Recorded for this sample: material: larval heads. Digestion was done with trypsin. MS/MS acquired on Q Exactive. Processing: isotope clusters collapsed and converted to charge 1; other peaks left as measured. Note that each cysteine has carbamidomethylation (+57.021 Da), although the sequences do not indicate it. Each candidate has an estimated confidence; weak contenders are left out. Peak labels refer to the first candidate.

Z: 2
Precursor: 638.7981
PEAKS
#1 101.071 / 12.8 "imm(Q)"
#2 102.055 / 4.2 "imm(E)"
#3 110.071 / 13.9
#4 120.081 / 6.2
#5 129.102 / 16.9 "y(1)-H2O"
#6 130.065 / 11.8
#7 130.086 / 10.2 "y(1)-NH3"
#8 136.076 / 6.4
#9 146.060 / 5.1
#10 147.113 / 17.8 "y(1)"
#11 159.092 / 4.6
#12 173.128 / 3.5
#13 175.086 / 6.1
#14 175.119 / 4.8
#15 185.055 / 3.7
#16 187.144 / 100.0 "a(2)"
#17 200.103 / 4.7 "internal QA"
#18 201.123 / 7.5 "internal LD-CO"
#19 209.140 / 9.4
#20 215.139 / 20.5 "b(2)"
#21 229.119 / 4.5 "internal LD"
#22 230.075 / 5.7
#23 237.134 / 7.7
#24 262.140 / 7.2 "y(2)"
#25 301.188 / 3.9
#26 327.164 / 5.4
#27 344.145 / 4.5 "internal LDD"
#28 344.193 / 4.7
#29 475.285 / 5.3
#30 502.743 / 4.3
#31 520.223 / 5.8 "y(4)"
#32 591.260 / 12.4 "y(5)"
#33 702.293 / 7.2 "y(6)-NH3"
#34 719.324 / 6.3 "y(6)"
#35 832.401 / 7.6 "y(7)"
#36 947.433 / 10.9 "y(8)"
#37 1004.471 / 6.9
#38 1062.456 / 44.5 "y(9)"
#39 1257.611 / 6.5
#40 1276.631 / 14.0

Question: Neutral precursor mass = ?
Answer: The m/z less the proton mass (1.00728), all multiplied by 2, is 1275.582 Da.

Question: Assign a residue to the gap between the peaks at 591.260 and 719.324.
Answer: Difference 128.064, in line with glutamine (Q) (residue mass 128.059).

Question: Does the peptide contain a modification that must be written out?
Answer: No, nothing to report.

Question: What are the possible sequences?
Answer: TLDDLQAEEDK
Reliability: firm, 99%

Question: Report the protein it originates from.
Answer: Myosin heavy chain, fast skeletal muscle (zgc:66156, A0AB32TF38), residues 1009 to 1019; number of other genes with the same peptide: 10.

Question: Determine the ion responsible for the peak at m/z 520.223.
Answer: The identity of the m/z 520.223 peak is y(4): the last 4 residues (EEDK), charge 1+.